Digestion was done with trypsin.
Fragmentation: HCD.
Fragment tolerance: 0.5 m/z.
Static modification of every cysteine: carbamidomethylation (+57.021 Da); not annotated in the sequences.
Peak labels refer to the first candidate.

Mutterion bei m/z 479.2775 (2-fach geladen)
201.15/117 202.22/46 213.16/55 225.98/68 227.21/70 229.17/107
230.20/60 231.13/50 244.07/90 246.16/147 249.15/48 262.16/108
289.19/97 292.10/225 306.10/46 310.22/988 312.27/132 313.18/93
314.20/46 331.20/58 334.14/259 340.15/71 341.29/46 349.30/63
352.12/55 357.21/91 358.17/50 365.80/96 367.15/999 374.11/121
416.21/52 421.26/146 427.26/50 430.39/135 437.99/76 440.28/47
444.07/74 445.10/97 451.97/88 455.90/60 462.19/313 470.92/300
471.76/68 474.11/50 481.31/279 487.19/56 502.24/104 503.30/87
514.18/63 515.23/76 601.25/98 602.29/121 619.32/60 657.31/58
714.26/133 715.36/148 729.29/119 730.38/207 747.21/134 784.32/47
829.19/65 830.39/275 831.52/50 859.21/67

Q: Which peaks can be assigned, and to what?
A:
| m/z | ion |
|---|---|
| 246.16 | y2 |
| 374.11 | y3 |
| 502.24 | y4 |
| 601.25 | y5 |
| 714.26 | y6 |
| 244.07 | b2 |
| 357.21 | b3 |
| 225.98 | b2-H2O |
| 340.15 | b3-NH3 |

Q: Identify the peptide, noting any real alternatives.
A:
* KDIVQQAR 99%

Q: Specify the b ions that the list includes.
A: b2 and b3.

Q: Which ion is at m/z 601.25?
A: For m/z 601.25, the assignment is y5: the last 5 residues (VQQAR), charge 1+.

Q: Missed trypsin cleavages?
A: Missed sites: 1, after K1.